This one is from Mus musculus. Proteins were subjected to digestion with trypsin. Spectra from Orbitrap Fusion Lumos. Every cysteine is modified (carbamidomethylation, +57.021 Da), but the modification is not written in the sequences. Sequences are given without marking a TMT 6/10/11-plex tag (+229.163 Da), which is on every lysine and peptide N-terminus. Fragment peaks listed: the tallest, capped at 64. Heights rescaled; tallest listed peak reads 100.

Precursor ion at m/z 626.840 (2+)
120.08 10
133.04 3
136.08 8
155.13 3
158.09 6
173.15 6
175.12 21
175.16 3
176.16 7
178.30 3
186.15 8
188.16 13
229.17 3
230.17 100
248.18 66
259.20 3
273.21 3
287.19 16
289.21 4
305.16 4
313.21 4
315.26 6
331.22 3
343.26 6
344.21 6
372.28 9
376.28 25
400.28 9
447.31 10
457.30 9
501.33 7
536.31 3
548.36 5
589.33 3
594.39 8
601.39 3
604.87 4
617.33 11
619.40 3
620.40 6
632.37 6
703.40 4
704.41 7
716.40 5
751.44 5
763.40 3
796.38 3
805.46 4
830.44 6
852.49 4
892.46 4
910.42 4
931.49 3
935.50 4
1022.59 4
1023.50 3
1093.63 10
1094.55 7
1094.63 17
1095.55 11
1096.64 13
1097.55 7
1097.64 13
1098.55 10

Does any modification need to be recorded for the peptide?
Modifications to report: none.

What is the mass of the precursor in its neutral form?
1251.665 Da = 2 × (m/z − 1.00728).

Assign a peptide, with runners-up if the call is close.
{"LNCVNTFR": 0.99}

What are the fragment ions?
230.17 intact tag, 175.12 y1, 617.33 b3, 120.08 imm F, 457.30 b2, 315.26 a1, 830.44 b5, 158.09 y1-NH3, 343.26 b1, 716.40 b4, 305.16 y2-NH3, 910.42 y7, 133.04 imm C(cam), 931.49 b6, 796.38 y6, 589.33 a3
Likely interfering peptide: GITMATAK (2+, m/z 625.88): 376.28 y1, 400.28 b2, 447.31 y2, 501.33 b3, 548.36 y3, 619.40 y4, 632.37 b4, 703.40 b5